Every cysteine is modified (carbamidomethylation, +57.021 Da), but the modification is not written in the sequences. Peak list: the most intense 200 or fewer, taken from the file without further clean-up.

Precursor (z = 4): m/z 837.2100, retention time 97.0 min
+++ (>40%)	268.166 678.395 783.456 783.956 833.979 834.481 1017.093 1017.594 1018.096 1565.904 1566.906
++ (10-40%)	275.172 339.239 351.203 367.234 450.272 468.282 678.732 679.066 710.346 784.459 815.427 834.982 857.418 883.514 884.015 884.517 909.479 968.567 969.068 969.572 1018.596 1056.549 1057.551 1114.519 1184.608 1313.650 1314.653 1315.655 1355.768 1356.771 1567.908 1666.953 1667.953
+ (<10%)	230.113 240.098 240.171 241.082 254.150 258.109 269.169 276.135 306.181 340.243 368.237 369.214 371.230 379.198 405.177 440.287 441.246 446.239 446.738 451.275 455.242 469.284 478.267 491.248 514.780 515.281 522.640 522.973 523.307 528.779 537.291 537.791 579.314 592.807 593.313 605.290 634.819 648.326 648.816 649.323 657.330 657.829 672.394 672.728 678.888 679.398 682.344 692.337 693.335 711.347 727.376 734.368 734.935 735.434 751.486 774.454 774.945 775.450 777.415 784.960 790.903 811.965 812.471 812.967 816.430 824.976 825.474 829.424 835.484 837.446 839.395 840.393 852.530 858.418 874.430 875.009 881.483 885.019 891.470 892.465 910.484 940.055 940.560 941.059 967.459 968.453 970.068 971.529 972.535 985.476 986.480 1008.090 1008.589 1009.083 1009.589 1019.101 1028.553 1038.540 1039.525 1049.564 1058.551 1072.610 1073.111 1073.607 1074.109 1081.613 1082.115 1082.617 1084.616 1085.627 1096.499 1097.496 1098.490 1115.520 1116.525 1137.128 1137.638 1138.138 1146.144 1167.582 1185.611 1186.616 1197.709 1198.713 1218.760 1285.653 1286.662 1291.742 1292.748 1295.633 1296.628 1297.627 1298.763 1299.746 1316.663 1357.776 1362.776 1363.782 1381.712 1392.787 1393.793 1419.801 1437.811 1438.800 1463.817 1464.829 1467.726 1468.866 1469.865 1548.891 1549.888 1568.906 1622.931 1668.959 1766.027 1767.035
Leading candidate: AKPSKVNSD[Dehydrated]FQEPGLVTPLGTLLRPLNSEAGK
ID confidence: tentative
Also possible: AKPSKVNS[Dehydrated]DFQEPGLVTPLGTLLRPLNSEAGK (doubtful); AKPS[Dehydrated]KVNSDFQEPGLVTPLGTLLRPLNSEAGK (doubtful)
These differ only in where the modification sits.
Observed mass: 3344.811 Da
Peaks accounted for for the first candidate:
mz,ion
275.172,y3
491.248,y5
605.290,y6
815.427,y8
971.529,y9
1084.616,y10
1197.709,y11
1355.768,y13
734.935,y14++
1565.904,y15
783.456,y15++
522.640,y15+++
1666.953,y16
833.979,y16++
1766.027,y17
883.514,y17++
940.055,y18++
968.567,y19++
1017.093,y20++
1081.613,y21++
1049.564,y30+++
812.471,b8
909.479,b9
455.242,b9++
1056.549,b10
528.779,b10++
1184.608,b11
592.807,b11++
1313.650,b12
657.330,b12++
1467.726,b14
734.368,b14++
790.903,b15++
1548.891,y15-NH3
774.454,y15-H2O++
774.945,y15-NH3++
824.976,y16-H2O++
875.009,y17-NH3++
1008.090,y20-H2O++
1008.589,y20-NH3++
1072.610,y21-H2O++
1137.128,y22-NH3++
891.470,b9-H2O
446.239,b9-H2O++
1038.540,b10-H2O
1039.525,b10-NH3
1167.582,b11-NH3
1295.633,b12-H2O
1296.628,b12-NH3
648.326,b12-H2O++
648.816,b12-NH3++
881.483,a9
1028.553,a10
1285.653,a12
230.113,int(QE-CO)
240.098,int(QE-H2O)
258.109,int(QE)
268.166,int(PGL)
276.135,int(FQ)
367.234,int(PGLV)
369.214,int(TPLG)
371.230,int(GLVT)
405.177,int(FQE)
468.282,int(PGLVT)
269.169,int(PGL) 13C
368.237,int(PGLV) 13C
446.738,b9-H2O++ 13C
469.284,int(PGLVT) 13C
522.973,y15+++ 13C
523.307,y15+++ 13C2
593.313,b11++ 13C
649.323,b12-NH3++ 13C
657.829,b12++ 13C
735.434,y14++ 13C
775.450,y15-NH3++ 13C
783.956,y15++ 13C
784.459,y15++ 13C2
784.960,y15++ 13C3
816.430,y8 13C
825.474,y16-H2O++ 13C
834.481,y16++ 13C
834.982,y16++ 13C2
835.484,y16++ 13C3
884.015,y17++ 13C
884.517,y17++ 13C2
885.019,y17++ 13C3
910.484,b9 13C
940.560,y18++ 13C
941.059,y18++ 13C2
969.068,y19++ 13C
969.572,y19++ 13C2
970.068,y19++ 13C3
972.535,y9 13C
1009.083,y20-NH3++ 13C
1009.589,y20-NH3++ 13C2
1017.594,y20++ 13C
1018.096,y20++ 13C2
1018.596,y20++ 13C3
1057.551,b10 13C
1058.551,b10 13C2
1073.111,y21-H2O++ 13C
1073.607,y21-H2O++ 13C2
1074.109,y21-H2O++ 13C3
1082.115,y21++ 13C
1082.617,y21++ 13C2
1085.627,y10 13C
1137.638,y22-NH3++ 13C
1138.138,y22-NH3++ 13C2
1185.611,b11 13C
1186.616,b11 13C2
1198.713,y11 13C
1286.662,a12 13C
1297.627,b12-NH3 13C
1314.653,b12 13C
1315.655,b12 13C2
1316.663,b12 13C3
1356.771,y13 13C
1357.776,y13 13C2
1549.888,y15-NH3 13C
1566.906,y15 13C
1567.908,y15 13C2
1568.906,y15 13C3
1667.953,y16 13C
1668.959,y16 13C2
1767.035,y17 13C

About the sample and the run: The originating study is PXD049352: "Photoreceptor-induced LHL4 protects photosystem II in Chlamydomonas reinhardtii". The biological source of the sample is Chlamydomonas reinhardtii. Enzymatic digestion was performed using trypsin. MS/MS acquired on Orbitrap Exploris 480.